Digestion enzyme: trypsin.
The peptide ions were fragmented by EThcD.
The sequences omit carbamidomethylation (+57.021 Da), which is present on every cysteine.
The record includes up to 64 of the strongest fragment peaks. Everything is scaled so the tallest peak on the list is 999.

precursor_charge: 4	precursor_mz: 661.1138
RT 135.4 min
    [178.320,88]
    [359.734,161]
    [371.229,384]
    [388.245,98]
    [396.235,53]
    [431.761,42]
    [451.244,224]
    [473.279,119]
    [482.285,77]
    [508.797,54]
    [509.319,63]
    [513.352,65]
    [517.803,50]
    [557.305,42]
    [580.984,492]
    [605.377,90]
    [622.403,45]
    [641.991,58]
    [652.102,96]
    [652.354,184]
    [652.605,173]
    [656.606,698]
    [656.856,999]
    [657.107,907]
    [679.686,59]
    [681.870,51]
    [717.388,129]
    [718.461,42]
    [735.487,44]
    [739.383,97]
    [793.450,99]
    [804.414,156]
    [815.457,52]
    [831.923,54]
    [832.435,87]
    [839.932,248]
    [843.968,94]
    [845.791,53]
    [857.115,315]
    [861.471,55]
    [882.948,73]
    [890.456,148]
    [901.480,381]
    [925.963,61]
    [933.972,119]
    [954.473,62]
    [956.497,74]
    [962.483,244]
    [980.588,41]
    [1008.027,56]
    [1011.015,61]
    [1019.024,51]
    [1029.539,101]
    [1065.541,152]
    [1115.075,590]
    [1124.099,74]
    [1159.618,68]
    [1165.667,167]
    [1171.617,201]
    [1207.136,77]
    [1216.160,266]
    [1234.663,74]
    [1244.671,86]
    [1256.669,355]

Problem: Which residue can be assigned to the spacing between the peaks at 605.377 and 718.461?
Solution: The residue matching the gap of 113.084 is leucine or isoleucine (L/I), residue mass 113.084.

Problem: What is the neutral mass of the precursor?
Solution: From (m/z − 1.00728) × 4 we get 2640.426 Da.

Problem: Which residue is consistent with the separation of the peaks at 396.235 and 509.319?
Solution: That is a gap of 113.084, so it matches leucine or isoleucine (L/I) (residue mass 113.084).

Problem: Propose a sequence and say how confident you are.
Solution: HGLALLLGSTANDVLHGAPCDVLAVK - fairly confident, 90%

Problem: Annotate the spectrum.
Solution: 656.856 is p-NH3++++, 657.107 is p-NH3++++ 13C, 656.606 is p-H2O++++, 1115.075 is c22++, 580.984 is b18+++, 371.229 is int. LLGS, 901.480 is y8, 1256.669 is c25++, 1216.160 is z24++, 839.932 is y16++, 962.483 is y19++, 451.244 is y8++, 1171.617 is c23++, 1165.667 is c12, 359.734 is b7++, 1065.541 is c21++, 890.456 is y17++, 933.972 is y18++, 473.279 is b10-H2O++, 1029.539 is y10, 388.245 is b8++, 739.383 is z14++, 843.968 is c17++, 605.377 is b6, 832.435 is b25+++, 1244.671 is z25++, 482.285 is b10++, 1207.136 is c24++, 956.497 is z9, 1124.099 is z22++, 1159.618 is z23++, 513.352 is z5, 509.319 is c5, 954.473 is z19++, 1011.015 is z20++, 925.963 is z18++, 679.686 is y20+++, 641.991 is y19+++, 1008.027 is c20++, 831.923 is z16++, 508.797 is b11-H2O++, 396.235 is c4, 815.457 is c16++, 1019.024 is y20++, 681.870 is b14++, 517.803 is b11++, 622.403 is c6, 735.487 is c7, 431.761 is b9++, 557.305 is b17+++, 718.461 is b7, 980.588 is c10

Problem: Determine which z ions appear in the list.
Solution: z5, z9, z14, z16, z18, z19, z20, z22, z23, z24 and z25.